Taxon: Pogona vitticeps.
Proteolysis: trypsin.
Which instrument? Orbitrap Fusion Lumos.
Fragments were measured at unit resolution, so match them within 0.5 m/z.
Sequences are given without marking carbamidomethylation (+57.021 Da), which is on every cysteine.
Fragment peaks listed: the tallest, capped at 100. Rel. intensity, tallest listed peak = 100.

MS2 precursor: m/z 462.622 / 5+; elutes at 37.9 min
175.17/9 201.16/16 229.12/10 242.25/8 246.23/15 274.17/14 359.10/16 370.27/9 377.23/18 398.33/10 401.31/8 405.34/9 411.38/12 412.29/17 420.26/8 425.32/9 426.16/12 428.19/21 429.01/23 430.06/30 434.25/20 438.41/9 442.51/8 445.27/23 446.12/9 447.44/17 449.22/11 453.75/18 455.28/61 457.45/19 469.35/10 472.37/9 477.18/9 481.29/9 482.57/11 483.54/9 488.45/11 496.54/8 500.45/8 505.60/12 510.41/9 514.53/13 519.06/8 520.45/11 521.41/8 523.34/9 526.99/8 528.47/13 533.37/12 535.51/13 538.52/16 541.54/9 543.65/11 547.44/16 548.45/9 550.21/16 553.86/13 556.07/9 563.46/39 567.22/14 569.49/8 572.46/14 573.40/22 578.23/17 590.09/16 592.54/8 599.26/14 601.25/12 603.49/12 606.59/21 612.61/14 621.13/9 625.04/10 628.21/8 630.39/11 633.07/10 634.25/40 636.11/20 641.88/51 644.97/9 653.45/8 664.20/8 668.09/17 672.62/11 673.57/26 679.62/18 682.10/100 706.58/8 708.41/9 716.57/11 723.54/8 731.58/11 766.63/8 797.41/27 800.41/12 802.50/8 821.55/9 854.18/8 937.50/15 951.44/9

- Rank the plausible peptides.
  TGDLSEEDKHSNAKYAVSMAR
ID confidence: confident, 99%

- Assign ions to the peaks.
  175.17  y1
246.23  y2
274.17  b3
377.23  y3
488.45  b9^2 or y13^3
556.07  y10^2
563.46  y5
634.25  y6
641.88  y17^3
668.09  y12^2
797.41  y7
854.18  y15^2

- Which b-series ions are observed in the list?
  b3.

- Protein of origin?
  Plastin-3 (PLS3, A0ABM5EWJ3), residues 572 to 592.

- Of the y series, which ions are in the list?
  y1, y2, y3, y5, y6, y7, y10, y12, y15 and y17.

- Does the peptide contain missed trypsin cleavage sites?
  The chain stayed uncut after K9 and K14, which makes 2.